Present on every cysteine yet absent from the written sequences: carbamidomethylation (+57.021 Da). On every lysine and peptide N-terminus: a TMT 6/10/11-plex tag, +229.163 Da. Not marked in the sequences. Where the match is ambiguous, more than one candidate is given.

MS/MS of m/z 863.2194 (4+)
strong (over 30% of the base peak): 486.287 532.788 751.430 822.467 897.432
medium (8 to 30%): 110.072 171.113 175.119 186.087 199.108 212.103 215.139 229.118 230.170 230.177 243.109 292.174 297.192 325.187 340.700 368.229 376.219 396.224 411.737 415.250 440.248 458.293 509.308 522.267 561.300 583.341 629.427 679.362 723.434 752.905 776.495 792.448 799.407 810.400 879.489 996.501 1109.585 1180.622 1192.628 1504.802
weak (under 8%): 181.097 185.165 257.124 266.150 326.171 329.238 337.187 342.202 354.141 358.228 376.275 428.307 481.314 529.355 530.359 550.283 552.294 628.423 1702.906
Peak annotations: y1 = 175.119, y4 = 550.283, y6 = 810.400, y7 = 897.432, y8 = 996.501, y9 = 1109.585, y10 = 1180.622, y14 = 1504.802, y14++ = 752.905, y16 = 1702.906, b1 = 358.228, b2 = 415.250, b3 = 486.287, b4 = 583.341, b6 = 751.430, b7 = 822.467, b8 = 879.489, b12 = 1192.628, a3 = 458.293, a6 = 723.434, int GL = 171.113, int TP-H2O = 181.097, int GQ = 186.087, int TP = 199.108, int PGG = 212.103, int LT = 215.139, int VE = 229.118, int GQG = 243.109, int AGQ = 257.124, int APP = 266.150, int PGGL = 325.187, int APPA = 337.187, int LVE = 342.202, int PGGLA = 396.224, int PGGLAL = 509.308, int PPAAGQ = 522.267, H immonium = 110.072, whole tag = 230.170
Top hit: QGAPPAAGQGGALVELTPTPGGLALVSPYHTHR
Estimated confidence: 99%
Next best: none in contention
PTMs: only the fixed ones; Calculated mass: 3448.8418 Da; Error: +1.9 ppm; Bond coverage: 17 of 32; Taxon: Homo sapiens

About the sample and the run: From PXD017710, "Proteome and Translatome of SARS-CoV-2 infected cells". Taxonomy: Homo sapiens. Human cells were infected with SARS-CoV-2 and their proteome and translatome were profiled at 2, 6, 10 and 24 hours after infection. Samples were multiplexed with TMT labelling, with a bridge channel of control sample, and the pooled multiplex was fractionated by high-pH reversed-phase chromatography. Experimental condition: run type: fraction series; material: cells; fraction: 7. The proteins were cleaved with trypsin. MS/MS on Q Exactive HF, fragmentation by HCD.